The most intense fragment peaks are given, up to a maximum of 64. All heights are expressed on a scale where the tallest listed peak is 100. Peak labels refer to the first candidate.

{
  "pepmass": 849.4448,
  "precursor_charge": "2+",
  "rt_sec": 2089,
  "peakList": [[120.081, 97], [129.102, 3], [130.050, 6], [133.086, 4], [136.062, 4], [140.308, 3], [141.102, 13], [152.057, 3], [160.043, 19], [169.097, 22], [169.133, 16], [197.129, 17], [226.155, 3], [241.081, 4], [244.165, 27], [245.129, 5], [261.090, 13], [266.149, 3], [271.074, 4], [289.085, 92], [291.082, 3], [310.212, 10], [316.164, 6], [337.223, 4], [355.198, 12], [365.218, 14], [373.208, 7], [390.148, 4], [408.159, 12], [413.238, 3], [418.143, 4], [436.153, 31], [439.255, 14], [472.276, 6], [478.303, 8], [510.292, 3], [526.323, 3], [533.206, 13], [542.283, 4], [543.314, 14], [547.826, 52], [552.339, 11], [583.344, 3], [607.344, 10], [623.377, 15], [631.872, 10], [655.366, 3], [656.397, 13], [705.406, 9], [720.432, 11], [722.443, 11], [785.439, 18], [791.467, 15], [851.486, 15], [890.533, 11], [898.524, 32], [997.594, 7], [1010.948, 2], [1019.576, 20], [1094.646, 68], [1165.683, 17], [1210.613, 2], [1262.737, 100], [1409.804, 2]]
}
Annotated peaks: [(120.081, "Imm-F"), (129.102, "y1-H2O"), (141.102, "internal-PA-CO"), (160.043, "b1"), (169.097, "internal-PA"), (169.133, "internal-PV-CO"), (197.129, "internal-PV"), (226.155, "y2-H2O"), (244.165, "y2"), (245.129, "internal-FP"), (261.090, "a2"), (266.149, "internal-PAP"), (271.074, "b2-H2O"), (289.085, "b2"), (310.212, "internal-PVI"), (316.164, "internal-FPA"), (355.198, "y3-H2O"), (365.218, "internal-PAPV"), (373.208, "y3"), (408.159, "a3"), (413.238, "internal-EIAV"), (418.143, "b3-H2O"), (436.153, "b3"), (439.255, "internal-PVIE"), (472.276, "y4"), (478.303, "internal-PAPVI"), (533.206, "b4"), (543.314, "y5"), (547.826, "y10++"), (552.339, "internal-PVIEI"), (583.344, "y11++"), (607.344, "internal-PAPVIE"), (623.377, "internal-PVIEIA"), (631.872, "y12++"), (656.397, "y6"), (705.406, "y13++"), (785.439, "y7"), (898.524, "y8"), (997.594, "y9"), (1094.646, "y10"), (1165.683, "y11"), (1262.737, "y12"), (1409.804, "y13")]
Interpretation: [Formyl]-MEFPAPVIEIAVEPK (confidence 0.80); or anything else (confidence 0.20)
Precursor neutral mass: 1696.875 Da

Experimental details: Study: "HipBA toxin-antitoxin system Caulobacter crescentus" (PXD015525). Derived from Caulobacter vibrioides NA1000. Recorded for this sample: strain: NA1000; material: cells; genotype: wild type; time: exponential phase; medium: PYE; extract: SCX fraction, IMAC phosphopeptide enrichment. Protein cleavage by trypsin. Spectra were recorded on Q Exactive using HCD fragmentation.